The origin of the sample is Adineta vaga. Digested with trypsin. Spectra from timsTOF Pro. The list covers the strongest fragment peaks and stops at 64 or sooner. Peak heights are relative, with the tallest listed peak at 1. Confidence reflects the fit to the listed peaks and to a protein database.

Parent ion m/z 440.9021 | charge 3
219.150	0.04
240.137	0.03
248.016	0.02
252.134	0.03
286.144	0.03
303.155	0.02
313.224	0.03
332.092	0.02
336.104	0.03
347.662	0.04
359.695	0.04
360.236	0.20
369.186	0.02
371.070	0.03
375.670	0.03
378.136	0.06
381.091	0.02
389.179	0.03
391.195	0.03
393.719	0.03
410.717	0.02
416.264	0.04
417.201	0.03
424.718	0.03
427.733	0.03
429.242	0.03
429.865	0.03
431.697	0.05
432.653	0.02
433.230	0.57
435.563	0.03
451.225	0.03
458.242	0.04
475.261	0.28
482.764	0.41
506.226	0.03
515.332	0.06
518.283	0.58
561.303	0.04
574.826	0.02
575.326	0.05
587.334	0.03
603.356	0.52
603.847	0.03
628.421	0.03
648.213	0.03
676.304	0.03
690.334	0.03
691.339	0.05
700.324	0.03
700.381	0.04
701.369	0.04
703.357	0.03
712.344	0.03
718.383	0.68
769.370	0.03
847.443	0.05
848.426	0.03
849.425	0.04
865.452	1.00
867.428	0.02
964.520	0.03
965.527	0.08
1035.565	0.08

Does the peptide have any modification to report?
None to report.

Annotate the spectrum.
{"y3 +GKR": 360.236, "y4 +D": 475.261, "y5 +K": 603.356, "y6 +D": 718.383, "y6²⁺": 359.695, "y7 +F": 865.452, "y7²⁺": 433.230, "y8 +V": 964.520, "y8²⁺": 482.764, "y9 +A": 1035.565, "y9²⁺": 518.283, "y10²⁺ +I": 574.826, "y7-H2O": 847.443, "y7-NH3": 848.426, "y7-NH3²⁺": 424.718, "b7-H2O": 700.324, "internal-FDK": 391.195, "internal-FDKD": 506.226}

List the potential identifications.
DGIAVFDKDGKR (99%)

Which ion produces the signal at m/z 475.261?
At m/z 475.261: y4, corresponding to the last 4 residues (DGKR), charge 1+.

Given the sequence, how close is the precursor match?
Theoretical m/z 440.9017; mass error +0.8 ppm.